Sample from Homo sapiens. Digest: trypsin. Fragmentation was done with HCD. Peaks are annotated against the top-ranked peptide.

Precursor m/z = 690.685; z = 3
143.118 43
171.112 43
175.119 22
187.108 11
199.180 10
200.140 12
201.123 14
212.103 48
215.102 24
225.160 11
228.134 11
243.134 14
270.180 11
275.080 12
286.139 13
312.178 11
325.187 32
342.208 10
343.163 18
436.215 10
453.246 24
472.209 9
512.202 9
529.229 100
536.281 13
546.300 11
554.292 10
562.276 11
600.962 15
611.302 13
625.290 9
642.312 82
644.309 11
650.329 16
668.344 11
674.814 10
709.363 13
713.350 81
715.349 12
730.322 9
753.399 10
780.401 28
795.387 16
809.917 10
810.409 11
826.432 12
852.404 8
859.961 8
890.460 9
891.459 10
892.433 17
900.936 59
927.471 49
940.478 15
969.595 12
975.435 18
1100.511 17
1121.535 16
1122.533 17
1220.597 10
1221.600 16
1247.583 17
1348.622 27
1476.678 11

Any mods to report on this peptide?
Yes, the peptide is modified: carbamidomethylation on C10 and carbamidomethylation on C16.

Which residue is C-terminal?
It is arginine (R).

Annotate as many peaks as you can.
175.119 = y1+ +R, 312.178 = y2+ +H, 472.209 = y3+ +C(cam), 529.229 = y4+ +G, 642.312 = y5+ +I, 713.350 = y6+ +A, 826.432 = y7+ +L, 940.478 = y8+ +N, 1100.511 = y9+ +C(cam), 1247.583 = y10+ +F, 1348.622 = y11+ +T, 674.814 = y11++, 1476.678 = y12+ +Q, 795.387 = y13++ +L, 852.404 = y14++ +N, 900.936 = y15++ +P, 600.962 = y15+++, 171.112 = b2+ +GL, 270.180 = b3+ +V, 512.202 = y4-NH3+, 625.290 = y5-NH3+, 143.118 = a2+, 200.140 = int. NL-CO, 212.103 = int. PN, 228.134 = int. NL, 275.080 = int. C(cam)N, 325.187 = int. PNL, 453.246 = int. PNLQ, 554.292 = int. PNLQT

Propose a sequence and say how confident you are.
* GLVPNLQTFC(cam)NLAIGC(cam)HR - 99%
Probably co-isolated: VDAYGNLLVC(cam)AHGFNFIR (3+), giving 215.102 = b2+, 286.139 = b3+, 753.399 = y6+, 890.460 = y7+, 1121.535 = y9+, 1220.597 = y10+